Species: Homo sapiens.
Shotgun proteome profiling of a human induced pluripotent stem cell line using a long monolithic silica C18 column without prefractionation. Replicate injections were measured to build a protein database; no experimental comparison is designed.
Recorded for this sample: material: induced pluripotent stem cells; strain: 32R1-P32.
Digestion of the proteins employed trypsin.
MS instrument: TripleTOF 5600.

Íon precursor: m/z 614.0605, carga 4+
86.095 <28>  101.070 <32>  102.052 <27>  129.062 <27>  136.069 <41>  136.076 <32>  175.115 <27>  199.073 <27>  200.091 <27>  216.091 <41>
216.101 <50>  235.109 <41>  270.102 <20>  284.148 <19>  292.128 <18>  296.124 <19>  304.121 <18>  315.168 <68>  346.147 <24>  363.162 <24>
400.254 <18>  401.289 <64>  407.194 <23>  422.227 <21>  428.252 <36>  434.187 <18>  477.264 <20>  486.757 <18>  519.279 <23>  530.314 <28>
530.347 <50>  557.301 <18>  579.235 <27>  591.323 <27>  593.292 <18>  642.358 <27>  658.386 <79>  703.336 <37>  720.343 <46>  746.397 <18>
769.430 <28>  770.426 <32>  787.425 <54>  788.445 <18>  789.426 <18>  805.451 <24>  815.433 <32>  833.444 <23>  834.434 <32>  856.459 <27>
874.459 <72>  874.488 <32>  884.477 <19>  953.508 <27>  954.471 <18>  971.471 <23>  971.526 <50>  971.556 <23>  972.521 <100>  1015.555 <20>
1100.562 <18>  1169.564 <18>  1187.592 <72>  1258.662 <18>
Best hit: TNVLYELAQYASEPSEQELLR - 0.99
Mass error: +0.3 ppm | Share of listed intensity explained: 55% | Observed mass: 2452.213 Da
Matched peaks: 86.095 imm L/I | 101.070 imm Q | 136.076 imm Y | 199.073 b2-NH3 | 216.101 b2 | 235.109 int YA | 292.128 int QY | 315.168 b3 | 400.254 a4 | 401.289 y3 | 428.252 b4 | 477.264 y8-H2O^2 | 519.279 int LYEL | 591.323 b5 | 658.386 y5 | 703.336 b6-NH3 | 720.343 b6 | 769.430 y6-H2O | 787.425 y6 | 805.451 a7 | 815.433 b7-H2O | 833.444 b7 | 856.459 y7-H2O | 874.459 y7 | 953.508 y8-H2O | 954.471 y8-NH3 | 971.526 y8 | 1100.562 y9 | 1169.564 y10-H2O | 1187.592 y10